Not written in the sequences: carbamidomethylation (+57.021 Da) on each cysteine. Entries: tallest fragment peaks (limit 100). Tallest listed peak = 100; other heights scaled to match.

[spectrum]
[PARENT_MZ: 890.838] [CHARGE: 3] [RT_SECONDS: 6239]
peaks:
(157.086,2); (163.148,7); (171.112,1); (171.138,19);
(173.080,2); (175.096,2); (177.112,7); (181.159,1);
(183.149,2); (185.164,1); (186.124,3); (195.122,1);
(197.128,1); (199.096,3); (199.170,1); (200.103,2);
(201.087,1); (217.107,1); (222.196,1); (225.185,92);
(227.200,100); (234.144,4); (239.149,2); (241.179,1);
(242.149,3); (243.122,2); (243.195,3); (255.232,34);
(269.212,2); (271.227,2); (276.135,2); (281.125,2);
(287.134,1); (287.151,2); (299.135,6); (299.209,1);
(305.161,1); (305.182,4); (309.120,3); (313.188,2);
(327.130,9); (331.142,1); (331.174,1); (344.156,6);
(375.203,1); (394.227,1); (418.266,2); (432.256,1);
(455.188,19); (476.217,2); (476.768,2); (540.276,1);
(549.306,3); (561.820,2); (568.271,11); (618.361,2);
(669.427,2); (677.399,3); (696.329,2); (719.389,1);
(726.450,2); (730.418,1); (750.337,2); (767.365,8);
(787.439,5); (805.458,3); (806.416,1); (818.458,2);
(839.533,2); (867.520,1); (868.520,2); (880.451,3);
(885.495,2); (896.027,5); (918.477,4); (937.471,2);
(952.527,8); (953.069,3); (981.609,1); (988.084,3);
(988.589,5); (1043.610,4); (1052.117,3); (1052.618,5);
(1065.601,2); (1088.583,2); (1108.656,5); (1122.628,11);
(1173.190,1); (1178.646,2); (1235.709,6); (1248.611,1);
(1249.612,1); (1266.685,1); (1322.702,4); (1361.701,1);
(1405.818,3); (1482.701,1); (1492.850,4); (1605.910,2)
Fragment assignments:
mz,ion
234.144,y2 +SK
305.182,y3 +A
418.266,y4 +I
549.306,y5 +M
677.399,y6 +K
805.458,y7 +Q
952.527,y8 +F
476.768,y8++
1065.601,y9 +I
1122.628,y10 +G
561.820,y10++
1235.709,y11 +L
618.361,y11++
1405.818,y13 +GI
1492.850,y14 +S
867.520,y16++ +KL
896.027,y17++ +G
988.084,y19++ +AL
1052.117,y20++ +Q
1108.656,y21++ +I
327.130,b4
455.188,b5 +Q
568.271,b6 +I
696.329,b7 +Q
767.365,b8 +A
880.451,b9 +L
937.471,b10 +G
1178.646,b12 +KL
1322.702,b14 +SG
787.439,y7-H2O
394.227,y7-H2O++
1043.610,y20-NH3++
309.120,b4-H2O
750.337,b8-NH3
299.135,a4
540.276,a6
242.149,int ALG
287.134,int SAQ
299.209,int LGK
313.188,int AQI
344.156,int GSAQ
988.589,y19++ M+1
1052.618,y20++ M+1
Candidates, best first:
- [Gln->pyro-Glu]-QGSAQIQALGKLSGILGIFQKMIASK (confident)
Mods: cyclisation to pyroglutamate on the N-terminus
Molecular formula: C120H204N32O34S
Calculated monoisotopic mass: 2669.4938 Da
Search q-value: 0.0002
Protein match: Exportin-2 (Cse1, Q9XZU1)

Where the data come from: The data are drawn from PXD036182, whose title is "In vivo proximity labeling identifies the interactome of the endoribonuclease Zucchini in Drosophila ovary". Material from Drosophila melanogaster was analysed. Recorded for this sample: material: ovary; extract: streptavidin-enriched biotinylated peptides. The digesting enzyme was trypsin. For these measurements the instrument was Orbitrap Eclipse and fragmentation was done by HCD.